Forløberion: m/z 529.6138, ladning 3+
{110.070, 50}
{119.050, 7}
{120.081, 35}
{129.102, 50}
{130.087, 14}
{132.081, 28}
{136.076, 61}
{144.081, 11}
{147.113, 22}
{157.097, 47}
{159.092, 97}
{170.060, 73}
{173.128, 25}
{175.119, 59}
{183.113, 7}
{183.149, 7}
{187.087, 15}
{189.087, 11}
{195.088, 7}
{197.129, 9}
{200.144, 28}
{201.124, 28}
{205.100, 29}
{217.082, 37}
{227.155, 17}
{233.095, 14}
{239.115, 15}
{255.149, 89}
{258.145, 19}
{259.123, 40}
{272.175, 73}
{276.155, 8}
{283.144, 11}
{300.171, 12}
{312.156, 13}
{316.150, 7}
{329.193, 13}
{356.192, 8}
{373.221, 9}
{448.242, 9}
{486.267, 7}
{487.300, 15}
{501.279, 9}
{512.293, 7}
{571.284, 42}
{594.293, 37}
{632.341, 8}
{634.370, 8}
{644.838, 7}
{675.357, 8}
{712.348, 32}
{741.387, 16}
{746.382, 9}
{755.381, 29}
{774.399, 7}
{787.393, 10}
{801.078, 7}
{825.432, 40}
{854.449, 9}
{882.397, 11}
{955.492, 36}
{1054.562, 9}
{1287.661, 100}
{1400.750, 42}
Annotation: immonium W = 159.092, y1 = 175.119, a2 = 272.175, b2 = 300.171, SEV internal = 316.150, y5^2 = 329.193, y3-NH3 = 356.192, y3 = 373.221, y4 = 501.279, y6-NH3 = 755.381, y7-NH3 = 854.449, y8-NH3 = 955.492, y9-NH3 = 1054.562, y11 = 1287.661, y12 = 1400.750
Leading candidate: WLSEVTVDRQPTR, probability 0.99
PTMs: none; Chemical formula: C69H111N21O22; Theoretical neutral mass: 1585.8213 Da; Protein match: Protein MEMO1 (A0A3Q0KTB5); Residues: 29-41; Observed mass: 1585.820 Da; Order not fixed by the main ion series: S3-D8, P11-T12

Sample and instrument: This sample is of Schistosoma mansoni origin. The sample: material: esophageal fragment; time: adult, 45 days after mouse infection. The protein sample was treated with trypsin for digestion.